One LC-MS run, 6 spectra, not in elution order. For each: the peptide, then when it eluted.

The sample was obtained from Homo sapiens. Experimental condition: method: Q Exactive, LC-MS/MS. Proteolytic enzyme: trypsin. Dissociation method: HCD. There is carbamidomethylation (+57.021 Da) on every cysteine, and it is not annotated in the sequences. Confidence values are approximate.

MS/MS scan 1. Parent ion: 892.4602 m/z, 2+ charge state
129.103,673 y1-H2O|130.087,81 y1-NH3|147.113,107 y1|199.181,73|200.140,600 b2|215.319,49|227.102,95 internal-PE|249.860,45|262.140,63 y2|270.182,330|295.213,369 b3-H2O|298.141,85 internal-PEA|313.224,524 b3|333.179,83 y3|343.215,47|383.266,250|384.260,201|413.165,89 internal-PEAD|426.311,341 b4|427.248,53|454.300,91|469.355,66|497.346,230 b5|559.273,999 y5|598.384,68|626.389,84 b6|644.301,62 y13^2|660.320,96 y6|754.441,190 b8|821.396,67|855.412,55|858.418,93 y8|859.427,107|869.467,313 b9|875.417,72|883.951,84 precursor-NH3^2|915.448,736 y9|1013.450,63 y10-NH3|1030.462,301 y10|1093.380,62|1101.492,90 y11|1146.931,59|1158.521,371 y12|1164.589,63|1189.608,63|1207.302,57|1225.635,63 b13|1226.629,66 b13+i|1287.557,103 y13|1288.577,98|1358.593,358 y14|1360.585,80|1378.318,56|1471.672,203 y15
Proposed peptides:
1. AKIIAEGAN(deam)GPTTPEADK 99%
Retention time: 58.7 min

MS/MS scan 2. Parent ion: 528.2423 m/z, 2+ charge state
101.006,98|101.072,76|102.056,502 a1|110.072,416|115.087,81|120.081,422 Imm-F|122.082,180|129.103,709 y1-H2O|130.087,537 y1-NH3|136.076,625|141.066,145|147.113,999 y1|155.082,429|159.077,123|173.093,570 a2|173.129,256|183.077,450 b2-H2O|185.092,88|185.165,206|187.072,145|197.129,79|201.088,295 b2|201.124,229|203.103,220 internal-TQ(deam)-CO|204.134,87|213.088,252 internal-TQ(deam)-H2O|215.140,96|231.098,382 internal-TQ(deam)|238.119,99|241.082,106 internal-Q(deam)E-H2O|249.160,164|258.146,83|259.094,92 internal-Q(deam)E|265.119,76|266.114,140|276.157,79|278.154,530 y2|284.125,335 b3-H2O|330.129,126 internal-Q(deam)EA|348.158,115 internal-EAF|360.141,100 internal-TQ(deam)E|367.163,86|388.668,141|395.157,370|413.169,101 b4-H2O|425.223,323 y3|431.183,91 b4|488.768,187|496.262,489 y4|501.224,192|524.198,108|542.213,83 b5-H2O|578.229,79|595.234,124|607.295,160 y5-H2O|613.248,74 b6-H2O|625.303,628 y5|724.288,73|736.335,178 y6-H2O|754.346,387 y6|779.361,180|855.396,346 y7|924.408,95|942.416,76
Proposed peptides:
1. EATQ(deam)EAFMK 99%
Retention time: 58.7 min

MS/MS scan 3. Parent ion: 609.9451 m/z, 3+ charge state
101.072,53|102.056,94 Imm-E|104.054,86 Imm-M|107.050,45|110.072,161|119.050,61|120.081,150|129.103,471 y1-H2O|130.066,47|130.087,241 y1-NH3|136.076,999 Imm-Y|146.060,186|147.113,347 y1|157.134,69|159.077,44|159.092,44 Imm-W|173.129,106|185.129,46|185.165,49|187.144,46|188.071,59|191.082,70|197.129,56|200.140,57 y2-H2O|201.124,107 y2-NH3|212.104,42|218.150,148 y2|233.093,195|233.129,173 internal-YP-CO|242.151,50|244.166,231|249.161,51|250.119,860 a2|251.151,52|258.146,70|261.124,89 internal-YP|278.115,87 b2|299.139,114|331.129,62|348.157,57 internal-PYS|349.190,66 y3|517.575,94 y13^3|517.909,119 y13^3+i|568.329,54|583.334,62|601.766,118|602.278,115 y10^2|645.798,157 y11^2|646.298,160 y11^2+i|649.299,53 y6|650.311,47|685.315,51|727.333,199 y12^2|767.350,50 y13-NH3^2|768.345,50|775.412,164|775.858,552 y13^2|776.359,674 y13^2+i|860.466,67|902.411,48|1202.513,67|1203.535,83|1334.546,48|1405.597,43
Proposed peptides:
1. NYPYSPRWDGNEMAK 99%
Retention time: 88.0 min

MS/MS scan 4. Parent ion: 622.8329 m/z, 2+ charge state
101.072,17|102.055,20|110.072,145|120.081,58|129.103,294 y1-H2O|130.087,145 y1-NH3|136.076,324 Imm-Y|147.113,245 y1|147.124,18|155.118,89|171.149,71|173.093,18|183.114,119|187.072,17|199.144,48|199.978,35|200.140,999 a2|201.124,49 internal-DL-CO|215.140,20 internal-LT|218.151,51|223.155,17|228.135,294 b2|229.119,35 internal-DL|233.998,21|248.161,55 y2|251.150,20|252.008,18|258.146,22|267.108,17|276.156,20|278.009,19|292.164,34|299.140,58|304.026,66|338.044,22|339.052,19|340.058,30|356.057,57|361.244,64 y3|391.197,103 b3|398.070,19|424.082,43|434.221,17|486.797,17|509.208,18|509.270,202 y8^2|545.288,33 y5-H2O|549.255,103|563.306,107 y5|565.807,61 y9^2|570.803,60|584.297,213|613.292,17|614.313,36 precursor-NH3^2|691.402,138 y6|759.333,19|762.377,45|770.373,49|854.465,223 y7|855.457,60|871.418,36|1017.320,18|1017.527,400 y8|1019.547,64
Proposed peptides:
1. NIYYKSDLTK 99%
Retention time: 55.4 min

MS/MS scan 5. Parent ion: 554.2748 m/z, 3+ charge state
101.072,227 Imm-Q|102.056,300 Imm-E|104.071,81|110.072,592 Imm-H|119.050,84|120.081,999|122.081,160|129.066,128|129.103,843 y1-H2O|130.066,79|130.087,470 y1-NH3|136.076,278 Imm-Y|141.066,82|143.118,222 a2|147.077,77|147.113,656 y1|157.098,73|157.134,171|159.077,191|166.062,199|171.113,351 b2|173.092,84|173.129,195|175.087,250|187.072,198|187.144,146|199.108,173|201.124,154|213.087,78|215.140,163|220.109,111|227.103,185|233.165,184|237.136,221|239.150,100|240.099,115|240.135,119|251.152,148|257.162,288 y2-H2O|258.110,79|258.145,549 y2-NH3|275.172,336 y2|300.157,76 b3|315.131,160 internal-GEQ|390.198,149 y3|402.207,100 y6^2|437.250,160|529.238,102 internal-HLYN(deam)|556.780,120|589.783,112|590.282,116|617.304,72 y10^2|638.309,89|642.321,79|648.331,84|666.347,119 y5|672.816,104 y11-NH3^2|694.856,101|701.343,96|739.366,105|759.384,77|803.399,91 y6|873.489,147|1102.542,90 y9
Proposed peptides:
1. LGEQMADLHLYN(deam)QK 99%
Retention time: 106.6 min

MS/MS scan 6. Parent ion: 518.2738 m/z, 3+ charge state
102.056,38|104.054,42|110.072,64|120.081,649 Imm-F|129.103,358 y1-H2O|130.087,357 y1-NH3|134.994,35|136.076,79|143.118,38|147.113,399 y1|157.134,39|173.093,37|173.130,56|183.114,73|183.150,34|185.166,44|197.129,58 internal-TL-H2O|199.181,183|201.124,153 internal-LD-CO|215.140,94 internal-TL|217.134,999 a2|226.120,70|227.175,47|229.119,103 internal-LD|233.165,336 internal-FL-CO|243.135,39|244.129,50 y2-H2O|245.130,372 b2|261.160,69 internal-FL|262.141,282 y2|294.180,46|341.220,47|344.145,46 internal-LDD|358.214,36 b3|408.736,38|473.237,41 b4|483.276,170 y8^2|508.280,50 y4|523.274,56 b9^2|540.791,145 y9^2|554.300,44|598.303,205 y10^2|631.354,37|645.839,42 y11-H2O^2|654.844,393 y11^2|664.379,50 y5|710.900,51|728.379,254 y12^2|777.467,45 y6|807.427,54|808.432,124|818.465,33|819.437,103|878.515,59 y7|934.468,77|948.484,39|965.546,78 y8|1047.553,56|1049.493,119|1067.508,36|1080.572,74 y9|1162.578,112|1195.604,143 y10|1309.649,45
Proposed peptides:
1. PFLDDSTLRFVDK 99%
Retention time: 139.7 min